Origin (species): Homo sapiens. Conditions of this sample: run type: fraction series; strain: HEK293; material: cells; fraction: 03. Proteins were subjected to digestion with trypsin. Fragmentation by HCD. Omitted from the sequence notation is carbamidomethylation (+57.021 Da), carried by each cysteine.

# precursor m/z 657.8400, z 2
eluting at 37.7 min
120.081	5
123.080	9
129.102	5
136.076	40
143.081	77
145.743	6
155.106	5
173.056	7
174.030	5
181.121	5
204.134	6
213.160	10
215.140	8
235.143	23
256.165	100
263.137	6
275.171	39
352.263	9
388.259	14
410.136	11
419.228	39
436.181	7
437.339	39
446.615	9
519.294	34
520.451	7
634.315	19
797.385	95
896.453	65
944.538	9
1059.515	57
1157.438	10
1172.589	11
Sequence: (carb)-VLYVYDMLAGK
Confidence in the match: 0.99
Formula: C61H95N13O17S
Error: -2.7 ppm
Organism: Homo sapiens
Observed mass: 1313.665 Da
Fragment ions:
129.102: y1-H2O
136.076: imm Y
143.081: b1
204.134: y2
235.143: YV-CO internal
256.165: b2
263.137: YV internal
275.171: y3
388.259: y4
410.136: YDM internal
419.228: b3
519.294: y5
797.385: y7
896.453: y8
1059.515: y9
1172.589: y10